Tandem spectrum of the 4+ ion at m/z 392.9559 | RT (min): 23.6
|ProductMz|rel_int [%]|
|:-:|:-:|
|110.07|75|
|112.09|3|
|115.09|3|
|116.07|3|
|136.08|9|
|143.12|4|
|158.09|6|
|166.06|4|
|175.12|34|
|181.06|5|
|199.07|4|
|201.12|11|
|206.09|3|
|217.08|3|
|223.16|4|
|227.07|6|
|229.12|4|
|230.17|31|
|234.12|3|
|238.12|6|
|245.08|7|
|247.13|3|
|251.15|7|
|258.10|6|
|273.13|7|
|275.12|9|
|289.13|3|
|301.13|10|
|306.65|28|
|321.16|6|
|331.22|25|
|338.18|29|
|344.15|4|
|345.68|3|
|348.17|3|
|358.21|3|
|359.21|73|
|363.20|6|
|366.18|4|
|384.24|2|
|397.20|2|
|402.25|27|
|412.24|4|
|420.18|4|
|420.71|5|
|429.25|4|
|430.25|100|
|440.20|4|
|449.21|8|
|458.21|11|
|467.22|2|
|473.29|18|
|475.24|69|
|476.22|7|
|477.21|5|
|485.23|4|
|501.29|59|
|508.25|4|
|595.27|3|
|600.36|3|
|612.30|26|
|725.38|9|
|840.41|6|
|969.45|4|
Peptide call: [TMT6plex]-EAAVEDLHHYR (prob. 0.99)
Modified residues: a TMT 6/10/11-plex tag on the N-terminus; Molecular formula: C66[13C]4H106N19[15N]O21; Monoisotopic mass: 1567.7946 Da; Share of listed intensity explained: 90%; Bonds covered: 10 of 10; Protein match: Phosphatidylserine decarboxylase proenzyme, mitochondrial (PISD, Q9UG56); Organism: Homo sapiens; Observed mass: 1567.794 Da
Assignments: 110.07 imm H | 112.09 imm R-NH3 | 136.08 imm Y | 158.09 y1-NH3 | 175.12 y1 | 201.12 internal VE-CO | 217.08 internal ED-CO | 223.16 internal LH-CO | 227.07 internal ED-H2O | 229.12 internal VE | 230.17 whole tag | 238.12 y3^2 | 245.08 internal ED | 247.13 internal HH-CO | 251.15 internal LH | 273.13 internal HY-CO | 275.12 internal HH | 301.13 internal HY | 306.65 y4^2 | 321.16 y2-NH3 | 331.22 a1 | 338.18 y2 | 344.15 internal VED | 359.21 b1 | 363.20 y5^2 | 366.18 internal DLH | 402.25 a2 | 412.24 b2-H2O | 420.71 y6^2 | 430.25 b2 | 458.21 y3-NH3 | 473.29 a3 | 475.24 y3 | 476.22 y7-H2O^2 | 485.23 y7^2 | 501.29 b3 | 595.27 y4-NH3 | 600.36 b4 | 612.30 y4 | 725.38 y5 | 840.41 y6 | 969.45 y7

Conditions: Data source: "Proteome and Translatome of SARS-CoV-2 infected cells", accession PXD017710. The sample comes from Homo sapiens. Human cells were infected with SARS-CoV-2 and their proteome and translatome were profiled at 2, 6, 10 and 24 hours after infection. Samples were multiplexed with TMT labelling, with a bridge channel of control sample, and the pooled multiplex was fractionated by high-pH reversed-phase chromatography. Recorded for this sample: run type: fraction series; material: cells; fraction: 1. The protease here was trypsin. Instrument = Q Exactive HF; fragmentation = HCD.